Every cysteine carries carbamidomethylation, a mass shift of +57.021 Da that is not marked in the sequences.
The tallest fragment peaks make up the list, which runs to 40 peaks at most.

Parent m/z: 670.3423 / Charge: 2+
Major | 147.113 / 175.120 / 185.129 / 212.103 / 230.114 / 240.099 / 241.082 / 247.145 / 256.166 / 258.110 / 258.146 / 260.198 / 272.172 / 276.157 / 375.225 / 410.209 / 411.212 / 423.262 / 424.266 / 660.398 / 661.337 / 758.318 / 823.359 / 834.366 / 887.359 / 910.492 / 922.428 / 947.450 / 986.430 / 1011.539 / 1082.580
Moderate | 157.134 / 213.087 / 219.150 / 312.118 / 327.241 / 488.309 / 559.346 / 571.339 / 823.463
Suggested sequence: QEATSYTAIVEK, very high
Modifications: none
Calculated monoisotopic mass: 1338.6667 Da
Matched intensity: 43%
Bonds covered: 10 of 11
Measured neutral mass: 1338.670 Da
Residues whose order the peaks leave open: Q1-E2
Labelled peaks:
147.113	y1
276.157	y2
375.225	y3
488.309	y4
559.346	y5
660.398	y6
823.463	y7
910.492	y8
1011.539	y9
1082.580	y10
258.110	b2
258.146	y2-H2O
240.099	b2-H2O
241.082	b2-NH3
312.118	b3-NH3
834.366	b8-H2O
947.450	b9-H2O
230.114	a2
661.337	precursor-H2O^2
Likely interfering peptide: LAAVVEESYM[Oxidation]GR (2+), giving y1 175.120, b2 185.129, b3 256.166, y6 758.318, y7 887.359, y8 986.430

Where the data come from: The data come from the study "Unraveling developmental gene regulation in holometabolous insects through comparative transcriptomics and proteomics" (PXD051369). The sample under study is from Bombyx mori. Digestion: trypsin. Instrument and fragmentation method: Orbitrap Exploris 480, HCD.